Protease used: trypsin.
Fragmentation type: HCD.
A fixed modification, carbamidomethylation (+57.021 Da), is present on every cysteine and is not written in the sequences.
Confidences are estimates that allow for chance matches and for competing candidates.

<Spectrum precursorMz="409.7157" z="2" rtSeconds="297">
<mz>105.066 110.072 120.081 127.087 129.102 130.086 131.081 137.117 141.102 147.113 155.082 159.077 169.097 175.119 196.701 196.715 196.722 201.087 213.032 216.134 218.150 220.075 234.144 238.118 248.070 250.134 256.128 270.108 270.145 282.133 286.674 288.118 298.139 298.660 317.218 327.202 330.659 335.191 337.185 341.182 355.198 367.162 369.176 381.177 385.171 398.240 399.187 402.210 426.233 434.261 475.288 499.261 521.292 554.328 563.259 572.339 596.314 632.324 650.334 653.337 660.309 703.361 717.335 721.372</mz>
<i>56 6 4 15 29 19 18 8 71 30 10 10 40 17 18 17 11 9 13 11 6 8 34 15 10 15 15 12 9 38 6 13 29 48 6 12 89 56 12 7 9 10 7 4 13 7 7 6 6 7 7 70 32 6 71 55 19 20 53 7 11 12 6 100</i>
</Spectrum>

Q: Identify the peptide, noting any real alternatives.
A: PAESVTSK, probability 99%

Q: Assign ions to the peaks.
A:
129.102: y1-H2O
130.086: y1-NH3
141.102: a2
147.113: y1
169.097: b2
216.134: y2-H2O
234.144: y2
270.108: int. AES-H2O
270.145: a3
288.118: int. AES
298.139: b3
335.191: y3
367.162: b4-H2O
385.171: b4
434.261: y4
521.292: y5
632.324: y6-H2O
650.334: y6
703.361: y7-H2O
721.372: y7

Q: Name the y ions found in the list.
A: y1, y2, y3, y4, y5, y6 and y7.

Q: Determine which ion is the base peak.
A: The signal at m/z 721.372 corresponds to y7, namely the last 7 residues (AESVTSK), charge 1+.

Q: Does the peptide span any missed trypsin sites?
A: No missed sites.

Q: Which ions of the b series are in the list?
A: b2, b3 and b4.